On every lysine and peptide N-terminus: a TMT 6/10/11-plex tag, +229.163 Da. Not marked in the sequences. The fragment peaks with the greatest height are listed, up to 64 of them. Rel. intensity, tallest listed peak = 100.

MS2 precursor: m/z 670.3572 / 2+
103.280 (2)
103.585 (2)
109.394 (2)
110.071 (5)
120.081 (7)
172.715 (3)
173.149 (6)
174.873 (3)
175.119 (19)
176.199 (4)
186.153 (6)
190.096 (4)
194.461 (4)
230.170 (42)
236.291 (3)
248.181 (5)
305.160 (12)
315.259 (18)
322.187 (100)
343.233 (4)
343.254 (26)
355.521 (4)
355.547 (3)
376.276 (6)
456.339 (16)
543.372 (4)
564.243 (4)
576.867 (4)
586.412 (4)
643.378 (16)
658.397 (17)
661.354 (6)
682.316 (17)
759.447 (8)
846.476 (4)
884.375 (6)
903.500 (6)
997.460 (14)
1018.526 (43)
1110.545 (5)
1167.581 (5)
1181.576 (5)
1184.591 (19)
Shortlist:
  IISDTSGDFR, probability 0.99
Mods: only the fixed ones; Intensity explained: 75%; Cleavages seen: 9 of 9; Precursor neutral mass: 1338.700 Da; Specificity: one end was not made by the enzyme; Residues the ladder does not order: none
Assignments: 120.081 [immonium F], 175.119 [y1+], 230.170 [tag ion], 305.160 [y2-NH3+], 315.259 [a1+], 322.187 [y2+], 343.254 [b1+], 456.339 [b2+], 543.372 [b3+], 564.243 [y5-NH3+], 658.397 [b4+], 661.354 [precursor-H2O++], 682.316 [y6+], 759.447 [b5+], 846.476 [b6+], 884.375 [y8+], 903.500 [b7+], 997.460 [y9+], 1018.526 [b8+]

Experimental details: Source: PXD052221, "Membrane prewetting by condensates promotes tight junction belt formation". The sample under study is from Canis lupus familiaris. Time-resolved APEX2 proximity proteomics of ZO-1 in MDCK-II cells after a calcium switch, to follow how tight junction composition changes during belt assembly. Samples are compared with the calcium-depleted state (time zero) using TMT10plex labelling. Sample details: strain: MDCK-II. Proteins were proteolysed with trypsin. The mass spectrometer used for acquisition was Orbitrap Fusion Lumos.